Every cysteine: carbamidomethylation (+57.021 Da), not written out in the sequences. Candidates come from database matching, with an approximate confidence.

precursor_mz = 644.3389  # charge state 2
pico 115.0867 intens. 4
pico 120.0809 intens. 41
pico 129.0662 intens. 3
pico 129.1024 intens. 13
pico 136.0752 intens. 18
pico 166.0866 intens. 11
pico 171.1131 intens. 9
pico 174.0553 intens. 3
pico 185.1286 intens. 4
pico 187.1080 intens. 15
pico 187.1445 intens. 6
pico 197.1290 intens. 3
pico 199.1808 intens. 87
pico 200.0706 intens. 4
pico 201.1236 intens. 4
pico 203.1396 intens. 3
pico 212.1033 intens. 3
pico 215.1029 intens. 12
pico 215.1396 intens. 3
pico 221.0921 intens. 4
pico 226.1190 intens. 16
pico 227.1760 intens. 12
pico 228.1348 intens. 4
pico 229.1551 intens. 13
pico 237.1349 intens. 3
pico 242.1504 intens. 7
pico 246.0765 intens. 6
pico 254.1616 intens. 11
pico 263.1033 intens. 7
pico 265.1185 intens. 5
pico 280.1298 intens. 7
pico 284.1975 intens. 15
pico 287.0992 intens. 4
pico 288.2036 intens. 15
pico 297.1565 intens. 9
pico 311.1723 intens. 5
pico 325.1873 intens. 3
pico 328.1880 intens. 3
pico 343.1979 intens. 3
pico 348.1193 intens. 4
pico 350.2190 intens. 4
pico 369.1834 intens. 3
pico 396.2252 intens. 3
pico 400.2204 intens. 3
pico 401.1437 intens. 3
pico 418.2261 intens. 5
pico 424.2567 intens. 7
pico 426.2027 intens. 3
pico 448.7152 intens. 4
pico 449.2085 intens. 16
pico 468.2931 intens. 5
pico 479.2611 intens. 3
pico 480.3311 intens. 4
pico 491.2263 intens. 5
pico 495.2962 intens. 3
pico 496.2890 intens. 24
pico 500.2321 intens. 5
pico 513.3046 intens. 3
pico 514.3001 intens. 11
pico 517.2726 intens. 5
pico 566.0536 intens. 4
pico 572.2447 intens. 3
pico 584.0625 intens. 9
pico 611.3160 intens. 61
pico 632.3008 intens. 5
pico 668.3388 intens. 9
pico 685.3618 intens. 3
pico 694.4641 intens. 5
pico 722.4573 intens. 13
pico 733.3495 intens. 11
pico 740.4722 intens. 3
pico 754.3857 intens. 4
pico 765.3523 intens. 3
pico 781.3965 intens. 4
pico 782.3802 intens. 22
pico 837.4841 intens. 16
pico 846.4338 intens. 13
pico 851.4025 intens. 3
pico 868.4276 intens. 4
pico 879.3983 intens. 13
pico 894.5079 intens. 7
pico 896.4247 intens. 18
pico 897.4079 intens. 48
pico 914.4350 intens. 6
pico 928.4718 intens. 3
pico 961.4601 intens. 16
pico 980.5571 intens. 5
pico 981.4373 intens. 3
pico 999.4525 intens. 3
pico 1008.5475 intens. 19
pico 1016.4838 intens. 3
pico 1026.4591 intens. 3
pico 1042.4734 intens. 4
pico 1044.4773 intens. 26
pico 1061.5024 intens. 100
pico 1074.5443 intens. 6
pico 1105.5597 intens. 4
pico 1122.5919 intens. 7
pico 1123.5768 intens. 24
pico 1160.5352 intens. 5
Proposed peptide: LIPRIEDGNNF 99%
Modifications: none; Formula: C57H90N16O18; Calculated monoisotopic mass: 1286.6619 Da; Cleavages seen: 7 of 10; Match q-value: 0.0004; Source protein: Proteasome activator complex subunit 3 (psme-3, Q95PZ7); Observed mass: 1286.663 Da; Order not fixed by the main ion series: P3-R4, I5-E6
Identified fragments: y9 1061.50, a2 199.18, PRIED internal 611.32, immonium F 120.08, y9-17 1044.48, PRIE internal 496.29, b9 1008.55, b7 837.48, b5-18^2 288.20, b6 722.46, b2 227.18, y1 166.09, PRIEDG internal 668.34, y2-17 263.10, y2 280.13, b10 1122.59, b8 894.51, a9 980.56, a6 694.46, b4 480.33, b10-17 1105.56, DGN internal 287.10, DGNN internal 401.14

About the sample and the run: Species of origin: Caenorhabditis elegans. Sample details: strain: syp-4::ha(ie29); gfp::cosa-1(meIs8); genotype: HA-tagged SYP-4, GFP-tagged COSA-1; material: meiotic nuclei from germline; time: young adult (48 hours after L1); medium: peptone-enriched nematode growth medium with E. coli OP50; treatment: bait: anti-HA antibody (SYP-4::HA); extract: anti-HA immunoprecipitation, in-gel digestion. enzyme=chymotrypsin.